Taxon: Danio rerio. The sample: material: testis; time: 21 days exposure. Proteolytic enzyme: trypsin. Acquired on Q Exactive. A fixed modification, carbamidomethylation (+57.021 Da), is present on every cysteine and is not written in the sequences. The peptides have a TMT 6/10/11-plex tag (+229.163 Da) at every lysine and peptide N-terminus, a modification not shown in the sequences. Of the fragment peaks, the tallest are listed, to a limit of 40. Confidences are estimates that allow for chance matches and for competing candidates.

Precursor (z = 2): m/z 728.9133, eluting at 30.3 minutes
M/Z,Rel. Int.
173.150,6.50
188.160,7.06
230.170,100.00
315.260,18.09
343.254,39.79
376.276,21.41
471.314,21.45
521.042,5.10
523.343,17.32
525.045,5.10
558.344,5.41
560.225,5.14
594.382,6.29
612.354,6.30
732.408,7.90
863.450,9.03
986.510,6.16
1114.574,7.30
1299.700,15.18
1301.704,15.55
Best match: IQSSSMAFK
Probability: 0.99
Alternative assignments: n/a
Elemental formula: C59[13C]8H111N13[15N]2O18S
Theoretical neutral mass: 1455.8161 Da
Intensity explained: 80%
Residues whose order the peaks leave open: none
Fragment assignments: 376.276 (y(1) +K); 523.343 (y(2) +F); 594.382 (y(3) +A); 986.510 (y(7)); 1114.574 (y(8) +Q); 343.254 (b(1) +I); 471.314 (b(2) +Q); 558.344 (b(3) +S); 732.408 (b(5) +SS); 863.450 (b(6) +M); 315.260 (a(1)); 230.170 (intact tag)